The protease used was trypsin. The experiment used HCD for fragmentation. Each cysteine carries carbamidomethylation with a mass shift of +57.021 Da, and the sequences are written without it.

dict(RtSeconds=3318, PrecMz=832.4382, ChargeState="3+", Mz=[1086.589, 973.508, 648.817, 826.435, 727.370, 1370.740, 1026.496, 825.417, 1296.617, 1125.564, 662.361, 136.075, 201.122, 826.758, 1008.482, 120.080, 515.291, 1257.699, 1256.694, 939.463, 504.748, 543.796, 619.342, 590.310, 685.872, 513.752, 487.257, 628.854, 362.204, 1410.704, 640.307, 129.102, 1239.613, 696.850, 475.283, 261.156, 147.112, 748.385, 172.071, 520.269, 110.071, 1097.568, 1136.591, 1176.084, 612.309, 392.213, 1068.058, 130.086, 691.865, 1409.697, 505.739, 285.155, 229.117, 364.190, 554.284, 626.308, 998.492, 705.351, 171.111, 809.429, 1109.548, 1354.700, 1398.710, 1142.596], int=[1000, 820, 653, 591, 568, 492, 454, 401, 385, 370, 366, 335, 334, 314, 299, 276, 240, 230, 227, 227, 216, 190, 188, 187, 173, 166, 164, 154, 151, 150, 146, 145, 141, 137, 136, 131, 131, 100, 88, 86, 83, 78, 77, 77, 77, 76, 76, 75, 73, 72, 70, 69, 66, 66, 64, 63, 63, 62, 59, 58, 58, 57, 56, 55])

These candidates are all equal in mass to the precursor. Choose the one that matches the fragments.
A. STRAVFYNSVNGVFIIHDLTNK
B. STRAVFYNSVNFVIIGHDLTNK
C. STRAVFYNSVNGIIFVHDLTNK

C
Tally of matched b and y ions: 21 for A, 19 for B and 28 for C.

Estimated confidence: confident
Peaks accounted for: 1086.589 [y9], 973.508 [y8], 648.817 [b12²⁺], 826.435 [y7], 727.370 [y6], 1370.740 [y12], 1026.496 [b9], 825.417 [b7], 1296.617 [b12], 1125.564 [b10], 662.361 [b6], 136.075 [Y immonium], 201.122 [internal-DL-CO], 826.758 [precursor-NH3³⁺], 1008.482 [b9-H2O], 120.080 [F immonium], 515.291 [b5], 1257.699 [y11 iso1], 1256.694 [y11], 939.463 [b8], 504.748 [b9-H2O²⁺], 543.796 [y9²⁺], 590.310 [y5], 685.872 [y12²⁺], 513.752 [b9²⁺], 487.257 [y8²⁺], 628.854 [y11²⁺], 362.204 [y3], 640.307 [b12-NH3²⁺], 129.102 [y1-H2O], 1239.613 [b11], 696.850 [b13-NH3²⁺], 475.283 [y4], 261.156 [y2], 147.112 [y1], 172.071 [internal-NG], 110.071 [H immonium], 1097.568 [a10], 130.086 [y1-NH3], 1409.697 [b13], 285.155 [internal-NGI], 229.117 [internal-DL], 364.190 [y6²⁺], 554.284 [b10-H2O²⁺], 705.351 [b13²⁺], 171.111 [internal-AV], 1109.548 [b20-NH3²⁺]